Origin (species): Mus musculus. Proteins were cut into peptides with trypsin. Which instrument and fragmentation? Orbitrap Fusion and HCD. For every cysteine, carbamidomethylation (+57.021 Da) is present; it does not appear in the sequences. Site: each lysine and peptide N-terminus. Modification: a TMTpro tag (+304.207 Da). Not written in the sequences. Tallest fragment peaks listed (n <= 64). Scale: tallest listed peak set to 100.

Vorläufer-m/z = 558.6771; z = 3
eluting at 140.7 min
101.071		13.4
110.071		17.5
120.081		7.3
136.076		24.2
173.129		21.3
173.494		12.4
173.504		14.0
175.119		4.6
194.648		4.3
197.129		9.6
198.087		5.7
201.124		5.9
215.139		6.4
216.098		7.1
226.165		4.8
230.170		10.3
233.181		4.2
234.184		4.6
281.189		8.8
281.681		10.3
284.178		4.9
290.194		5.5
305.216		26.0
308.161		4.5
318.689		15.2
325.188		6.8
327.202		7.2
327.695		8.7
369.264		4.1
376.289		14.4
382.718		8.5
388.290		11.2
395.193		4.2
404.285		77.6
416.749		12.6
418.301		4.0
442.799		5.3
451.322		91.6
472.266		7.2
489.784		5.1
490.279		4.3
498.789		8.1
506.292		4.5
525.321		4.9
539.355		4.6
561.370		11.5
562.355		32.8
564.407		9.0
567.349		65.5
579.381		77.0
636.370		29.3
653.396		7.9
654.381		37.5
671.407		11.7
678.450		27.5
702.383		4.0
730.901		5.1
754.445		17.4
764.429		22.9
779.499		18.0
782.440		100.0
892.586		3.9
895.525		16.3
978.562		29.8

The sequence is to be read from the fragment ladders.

The precursor at m/z 558.6771, charge 3+, has a neutral mass of 1673.009 Da.

y ions, from the C-terminus, starting at water plus a proton (19.018):
y1 451.322: +432.304 = K(+304.21)
y2 579.381: +128.059 = Q
y3 678.450: +99.069 = V
y4 779.499: +101.049 = T
y5 892.586: +113.087 = L/I
Mass difference, last y ion to MH+: 781.43 = residues not identified by this step

Here is the b series, read from the N-terminus and starting from a proton (1.007):
b1 404.285: +403.278 = V with the terminal +304.21
b2 567.349: +163.064 = Y
b3 654.381: +87.032 = S
b4 782.440: +128.059 = Q
b5 895.525: +113.085 = L/I

The matched peptide reads VYSQLTVQK and has a calculated mass of 1673.001 Da. These steps cannot tell L from I.

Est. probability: 99%
Annotated peaks: y1 = 451.322; y1++ = 226.165; y2 = 579.381; y2++ = 290.194; y3 = 678.450; y4 = 779.499; y5 = 892.586; b1 = 404.285; b2 = 567.349; b3 = 654.381; b4 = 782.440; b5 = 895.525; y2-H2O = 561.370; y2-NH3 = 562.355; y2-NH3++ = 281.681; b3-H2O = 636.370; b4-H2O = 764.429; b6-H2O = 978.562; a1 = 376.289; a2 = 539.355; a4 = 754.445; int TV-CO = 173.129; int LT-H2O = 197.129; int SQ-H2O = 198.087; int TV = 201.124; int LT = 215.139; int SQ = 216.098; imm. Q = 101.071; imm. Y = 136.076; whole tag = 305.216